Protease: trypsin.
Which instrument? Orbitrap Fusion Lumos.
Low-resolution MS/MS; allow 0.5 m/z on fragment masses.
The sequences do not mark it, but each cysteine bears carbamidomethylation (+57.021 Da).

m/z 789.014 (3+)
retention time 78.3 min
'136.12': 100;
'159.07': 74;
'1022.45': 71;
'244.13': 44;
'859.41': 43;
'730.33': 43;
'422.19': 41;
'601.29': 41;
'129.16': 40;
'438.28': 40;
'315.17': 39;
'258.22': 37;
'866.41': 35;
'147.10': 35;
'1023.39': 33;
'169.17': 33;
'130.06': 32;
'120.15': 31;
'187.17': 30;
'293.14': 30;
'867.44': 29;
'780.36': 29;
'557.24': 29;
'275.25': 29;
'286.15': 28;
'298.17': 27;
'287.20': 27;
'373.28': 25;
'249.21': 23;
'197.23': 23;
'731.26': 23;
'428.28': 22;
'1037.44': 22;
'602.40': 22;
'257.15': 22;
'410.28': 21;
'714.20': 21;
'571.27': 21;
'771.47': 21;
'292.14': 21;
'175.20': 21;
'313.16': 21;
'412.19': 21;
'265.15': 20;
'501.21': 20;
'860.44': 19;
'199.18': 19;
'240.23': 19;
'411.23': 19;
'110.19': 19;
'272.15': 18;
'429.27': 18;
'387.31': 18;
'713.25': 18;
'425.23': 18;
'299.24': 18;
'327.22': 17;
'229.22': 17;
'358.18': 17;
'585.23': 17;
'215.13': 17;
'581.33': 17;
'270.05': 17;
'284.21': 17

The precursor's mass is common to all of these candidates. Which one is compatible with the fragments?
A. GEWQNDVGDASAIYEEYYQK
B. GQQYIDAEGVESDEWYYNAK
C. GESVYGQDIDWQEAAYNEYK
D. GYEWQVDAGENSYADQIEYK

Candidate A: GEWQNDVGDASAIYEEYYQK.

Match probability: 99%
Fragment matches: y1-H2O (129.16); imm Y (136.12); y1 (147.10); imm W (159.07); b2 (187.17); y2-H2O (257.15); y2 (275.25); b3 (373.28); y3 (438.28); b4 (501.21); b11-H2O++ (571.27); y4 (601.29); b6-NH3 or y5-NH3 (713.25); y5 or b6 (730.33); y6 (859.41); y6 M+1 (860.44); y7 (1022.45); y7 M+1 (1023.39)